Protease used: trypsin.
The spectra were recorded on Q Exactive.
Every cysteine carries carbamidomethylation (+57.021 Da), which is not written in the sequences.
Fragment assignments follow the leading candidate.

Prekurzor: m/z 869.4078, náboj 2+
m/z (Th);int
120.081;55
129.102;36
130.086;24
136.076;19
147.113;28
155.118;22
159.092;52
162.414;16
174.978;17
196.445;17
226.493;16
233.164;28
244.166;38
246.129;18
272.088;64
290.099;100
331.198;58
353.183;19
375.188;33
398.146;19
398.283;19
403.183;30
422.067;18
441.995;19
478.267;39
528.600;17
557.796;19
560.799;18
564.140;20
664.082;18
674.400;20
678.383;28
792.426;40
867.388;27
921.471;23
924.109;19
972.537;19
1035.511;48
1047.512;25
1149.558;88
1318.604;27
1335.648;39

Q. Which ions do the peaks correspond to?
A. 147.113 (y1 +K); 244.166 (y2 +P); 331.198 (y3 +S); 478.267 (y4 +F); 678.383 (y6 +SL); 792.426 (y7 +N); 921.471 (y8 +E); 1035.511 (y9 +N); 1149.558 (y10 +N); 290.099 (b3 +SSD); 403.183 (b4 +L); 129.102 (y1-H2O); 130.086 (y1-NH3); 1318.604 (y11-NH3); 272.088 (b3-H2O); 375.188 (a4); 120.081 (imm(F)); 159.092 (imm(W))

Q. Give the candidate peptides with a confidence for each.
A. SSDLWNNENSLFSPK (near certain, 99%)

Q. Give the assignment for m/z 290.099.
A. For m/z 290.099, the assignment is b3: the first 3 residues (SSD), charge 1+.

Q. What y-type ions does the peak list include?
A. y1, y2, y3, y4, y6, y7, y8, y9 and y10.

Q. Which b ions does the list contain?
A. b3 and b4.